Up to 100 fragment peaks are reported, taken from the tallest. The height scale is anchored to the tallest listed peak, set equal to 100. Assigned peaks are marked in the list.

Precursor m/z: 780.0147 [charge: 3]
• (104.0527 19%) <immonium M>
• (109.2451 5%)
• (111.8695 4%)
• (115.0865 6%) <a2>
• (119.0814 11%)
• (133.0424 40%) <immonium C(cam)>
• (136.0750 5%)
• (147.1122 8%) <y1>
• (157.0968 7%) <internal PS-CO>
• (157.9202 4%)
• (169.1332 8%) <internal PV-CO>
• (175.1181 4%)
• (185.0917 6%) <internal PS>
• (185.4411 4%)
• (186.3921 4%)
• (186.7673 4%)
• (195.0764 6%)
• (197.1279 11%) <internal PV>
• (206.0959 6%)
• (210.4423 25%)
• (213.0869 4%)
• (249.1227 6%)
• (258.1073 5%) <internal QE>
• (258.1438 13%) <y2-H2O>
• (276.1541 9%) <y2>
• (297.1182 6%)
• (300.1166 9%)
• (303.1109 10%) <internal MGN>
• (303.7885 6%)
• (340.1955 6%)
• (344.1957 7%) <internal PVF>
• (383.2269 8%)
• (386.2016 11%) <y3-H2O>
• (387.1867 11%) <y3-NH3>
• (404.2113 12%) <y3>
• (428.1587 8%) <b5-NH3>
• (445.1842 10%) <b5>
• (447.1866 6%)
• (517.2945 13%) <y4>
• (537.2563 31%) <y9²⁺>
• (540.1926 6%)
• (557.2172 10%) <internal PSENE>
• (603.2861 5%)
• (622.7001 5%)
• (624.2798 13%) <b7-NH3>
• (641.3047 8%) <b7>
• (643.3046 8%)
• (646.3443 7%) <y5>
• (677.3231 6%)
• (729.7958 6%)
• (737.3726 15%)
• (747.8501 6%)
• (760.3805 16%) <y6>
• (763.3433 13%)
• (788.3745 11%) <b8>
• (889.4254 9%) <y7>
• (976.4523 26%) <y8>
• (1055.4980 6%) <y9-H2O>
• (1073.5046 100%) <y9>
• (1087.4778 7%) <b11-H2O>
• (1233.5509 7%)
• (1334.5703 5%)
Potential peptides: {"AAMGNPVFSETC(cam)PSENEIQEK": "99%"}
Calculated monoisotopic mass: 2337.0253 Da | Matched intensity: 68%

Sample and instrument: Species of origin: Actinia fragacea. The enzyme used for digestion was trypsin. How were the spectra acquired? On Q Exactive HF, using HCD.